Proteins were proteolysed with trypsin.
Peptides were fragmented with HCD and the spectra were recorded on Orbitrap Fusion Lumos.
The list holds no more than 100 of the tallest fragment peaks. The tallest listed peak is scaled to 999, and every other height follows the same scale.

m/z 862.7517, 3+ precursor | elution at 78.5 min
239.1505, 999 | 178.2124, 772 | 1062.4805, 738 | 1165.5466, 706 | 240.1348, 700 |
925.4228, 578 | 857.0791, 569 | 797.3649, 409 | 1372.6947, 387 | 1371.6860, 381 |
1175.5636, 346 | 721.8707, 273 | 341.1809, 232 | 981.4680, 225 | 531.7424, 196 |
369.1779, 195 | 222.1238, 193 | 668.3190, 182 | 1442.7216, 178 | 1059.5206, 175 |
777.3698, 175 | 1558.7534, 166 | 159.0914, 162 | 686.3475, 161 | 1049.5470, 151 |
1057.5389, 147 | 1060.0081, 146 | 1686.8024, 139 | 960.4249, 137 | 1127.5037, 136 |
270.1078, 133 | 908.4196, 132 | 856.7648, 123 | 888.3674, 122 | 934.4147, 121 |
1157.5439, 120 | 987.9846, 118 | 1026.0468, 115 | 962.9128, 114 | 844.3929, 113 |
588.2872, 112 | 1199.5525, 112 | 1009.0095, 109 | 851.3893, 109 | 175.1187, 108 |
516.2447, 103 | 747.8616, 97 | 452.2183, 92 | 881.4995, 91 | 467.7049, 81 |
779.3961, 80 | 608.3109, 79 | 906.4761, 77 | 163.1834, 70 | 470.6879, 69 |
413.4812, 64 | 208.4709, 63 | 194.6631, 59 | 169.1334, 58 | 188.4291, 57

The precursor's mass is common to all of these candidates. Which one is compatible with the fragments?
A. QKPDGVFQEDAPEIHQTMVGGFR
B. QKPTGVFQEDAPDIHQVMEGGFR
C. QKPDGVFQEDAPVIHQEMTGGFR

C
Matching b and y ions: 9 for A, 2 for B and 16 for C.

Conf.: confident
What each peak is: 175.12 [y(1)], 239.15 [b(2)-H2O], 240.13 [b(2)-NH3], 270.11 [internal-PDG], 341.18 [internal-KPD], 369.18 [internal-PDGV], 452.22 [b(4)-NH3], 516.24 [internal-PDGVF], 531.74 [y(9)²⁺], 588.29 [y(10)²⁺], 608.31 [b(6)-NH3], 668.32 [y(6)], 686.35 [y(12)²⁺], 721.87 [y(13)²⁺], 777.37 [y(21)³⁺], 797.36 [y(7)], 857.08 [precursor-NH3³⁺], 925.42 [y(8)], 981.47 [y(17)²⁺], 1059.52 [y(19)²⁺], 1062.48 [y(9)], 1127.50 [b(10)-NH3], 1157.54 [y(10)-H2O], 1165.55 [y(21)²⁺], 1175.56 [y(10)], 1371.69 [y(12)], 1372.69 [y(12) iso1], 1442.72 [y(13)], 1686.80 [y(15)]